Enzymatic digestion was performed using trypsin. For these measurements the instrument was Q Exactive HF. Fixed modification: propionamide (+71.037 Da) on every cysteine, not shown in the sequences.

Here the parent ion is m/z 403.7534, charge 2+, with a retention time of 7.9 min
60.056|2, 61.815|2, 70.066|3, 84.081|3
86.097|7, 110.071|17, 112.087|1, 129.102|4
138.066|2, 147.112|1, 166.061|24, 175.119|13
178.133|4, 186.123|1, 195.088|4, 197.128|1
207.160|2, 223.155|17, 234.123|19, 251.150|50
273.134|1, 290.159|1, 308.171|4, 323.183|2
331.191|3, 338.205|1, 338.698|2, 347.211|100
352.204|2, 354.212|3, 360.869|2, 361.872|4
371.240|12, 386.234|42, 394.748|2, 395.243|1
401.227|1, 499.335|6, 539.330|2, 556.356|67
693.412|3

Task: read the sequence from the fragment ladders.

The precursor ion (m/z 403.7534, charge 2+) has a neutral mass of 805.492 Da.

In the y series, reading runs from the C-terminus and begins at water plus a proton (19.018):
y1 175.119: +156.101 = R
y3 371.240: +196.121 = tentatively P + V, order unknown
y4 499.335: +128.095 = K
y5 556.356: +57.021 = G
y6 693.412: +137.056 = H
From the end of the y ladder to the whole peptide (MH+): 113.09 = L/I

b ions read from the N-terminal end; the starting point is a proton (1.007):
b2 251.150: +250.143 = tentatively H + L/I, order unknown
b3 308.171: +57.021 = G

Together the steps give LHGK<gap 196.121>R, with each open stretch written as its mass. L is written for L/I.

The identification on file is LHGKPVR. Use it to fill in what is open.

PV weighs 196.121, for the gap of 196.121.
Total: 805.492 Da calculated, 805.492 Da from the precursor.

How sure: 99%
Fragment matches: y(1) 175.119, y(3) 371.240, y(4) 499.335, y(5) 556.356, y(6) 693.412, y(6)(2+) 347.211, b(2) 251.150, b(3) 308.171, y(3)-NH3 354.212, y(5)-NH3 539.330, y(6)-NH3(2+) 338.698, b(3)-H2O 290.159, a(2) 223.155, parent-H2O(2+) 394.748, parent-NH3(2+) 395.243, int GK 186.123, int HG 195.088, int PV 197.128, int HGK 323.183, immonium P 70.066, immonium K-NH3 84.081, immonium L/I 86.097, immonium H 110.071, immonium R-NH3 112.087